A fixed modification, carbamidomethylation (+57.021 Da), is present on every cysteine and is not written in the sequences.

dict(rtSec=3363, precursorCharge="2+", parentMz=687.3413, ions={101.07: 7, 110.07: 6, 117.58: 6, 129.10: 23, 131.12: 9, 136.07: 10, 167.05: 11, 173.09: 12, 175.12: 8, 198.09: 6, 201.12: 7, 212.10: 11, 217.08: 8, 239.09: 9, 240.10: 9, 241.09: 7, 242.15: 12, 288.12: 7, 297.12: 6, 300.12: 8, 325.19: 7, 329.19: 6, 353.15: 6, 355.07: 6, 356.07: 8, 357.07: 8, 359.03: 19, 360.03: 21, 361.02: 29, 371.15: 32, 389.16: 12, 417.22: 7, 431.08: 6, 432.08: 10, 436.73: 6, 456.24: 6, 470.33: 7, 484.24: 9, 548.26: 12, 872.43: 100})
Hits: {"ATDTIPNIMGGAGR": "almost certain"}
PTMs: none | Molecular formula: C56H96N18O20S | Theoretical neutral mass: 1372.6769 Da | Intensity explained: 46% | Bond coverage: 7 of 13 | Species: Nitrospira moscoviensis | Precursor neutral mass: 1372.668 Da | Stretches of unproven order: A1-T2, P6-I8, G10-G13
Ion assignments: 872.43 -> y9; 371.15 -> b4-H2O; 173.09 -> b2; 389.16 -> b4; 548.26 -> y6; 212.10 -> int PN; 484.24 -> b5-H2O; 175.12 -> y1; 217.08 -> int TD; 417.22 -> y5; 325.19 -> int IPN; 288.12 -> b3; 436.73 -> y9 2+

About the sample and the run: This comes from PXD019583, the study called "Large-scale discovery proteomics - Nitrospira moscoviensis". Sample origin: Nitrospira moscoviensis. Conditions of this sample: run type: fraction series; strain: M-1; genome: NZ_CP011801.1; material: cells; medium: NOB mineral salts medium with nitrite; setting: membrane bioreactor, steady state; extract: soluble protein fraction, high pH reversed-phase fractionated; fraction: high pH fraction 5. The protease here was trypsin. The measurements were made on Q Exactive.